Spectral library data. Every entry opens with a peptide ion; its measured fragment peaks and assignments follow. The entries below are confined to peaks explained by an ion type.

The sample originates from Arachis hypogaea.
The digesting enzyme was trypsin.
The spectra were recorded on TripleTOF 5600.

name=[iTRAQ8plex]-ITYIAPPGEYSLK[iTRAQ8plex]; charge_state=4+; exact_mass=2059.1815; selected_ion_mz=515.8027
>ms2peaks
390.30;32 = a1 | 418.29;100 = b1 | 451.31;90 = y1 | 501.34;99 = b2-H2O | 519.35;58 = b2
549.31;18 = y7(2+) | 564.41;39 = y2 | 651.45;35 = y3 | 654.41;47 = a3 | 664.41;50 = b3-H2O
682.41;73 = b3 | 795.50;57 = b4 | 796.49;20 = y4-H2O | 866.53;23 = b5 | 1194.68;21 = y8
//
Certainty: 99%